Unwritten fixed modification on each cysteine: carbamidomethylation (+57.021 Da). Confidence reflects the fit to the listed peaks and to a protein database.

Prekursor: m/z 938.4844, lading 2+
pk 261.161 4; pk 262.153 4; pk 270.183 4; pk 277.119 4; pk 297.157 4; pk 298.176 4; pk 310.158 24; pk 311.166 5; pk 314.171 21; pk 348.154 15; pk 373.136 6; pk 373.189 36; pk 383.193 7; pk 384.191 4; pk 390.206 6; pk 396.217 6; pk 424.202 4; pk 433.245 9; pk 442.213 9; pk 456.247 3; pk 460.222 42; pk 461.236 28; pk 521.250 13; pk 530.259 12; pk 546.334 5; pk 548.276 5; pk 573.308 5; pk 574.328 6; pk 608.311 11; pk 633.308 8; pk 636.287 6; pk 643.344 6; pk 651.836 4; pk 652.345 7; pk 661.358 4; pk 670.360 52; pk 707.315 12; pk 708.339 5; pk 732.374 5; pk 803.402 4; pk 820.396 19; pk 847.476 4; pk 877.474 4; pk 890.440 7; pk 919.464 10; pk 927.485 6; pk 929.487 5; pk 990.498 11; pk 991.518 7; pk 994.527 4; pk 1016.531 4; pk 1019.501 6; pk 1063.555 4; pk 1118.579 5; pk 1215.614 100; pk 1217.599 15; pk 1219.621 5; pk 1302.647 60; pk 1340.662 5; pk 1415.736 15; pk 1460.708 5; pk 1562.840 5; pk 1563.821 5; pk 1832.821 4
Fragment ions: y2 +SR at 262.153; y3 +Q at 390.206; y4 +M at 521.250; y5 +D at 636.287; y6 +A at 707.315; y7 +I at 820.396; y8 +V at 919.464; y9 +A at 990.498; y10 +Q at 1118.579; y11 +P at 1215.614; y11²⁺ at 608.311; y12 +S at 1302.647; y12²⁺ at 651.836; y13 +L at 1415.736; b3 +IAE at 314.171; b4 +F at 461.236; b5 +L at 574.328; b6 +S at 661.358; y3-NH3 at 373.189; b6-H2O at 643.344; a4 at 433.245; precursor-H2O²⁺ at 929.487; internal FL at 261.161; internal EF at 277.119; internal PQA at 297.157; internal LSP at 298.176; internal AEF at 348.154; internal SPQA at 384.191
Match: IAEFLSPQAVIADMQSR (high)
Modifications: none | Theoretical neutral mass: 1874.9560 Da | Precursor error: -1.0 ppm | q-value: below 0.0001 | Stretches of unproven order: I1-E3, S16-R17

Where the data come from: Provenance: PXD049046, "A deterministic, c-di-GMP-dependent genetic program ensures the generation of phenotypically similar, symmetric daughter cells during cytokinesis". The sample was prepared from Myxococcus xanthus. The sample was digested using trypsin. These are HCD spectra acquired on Orbitrap Exploris 480.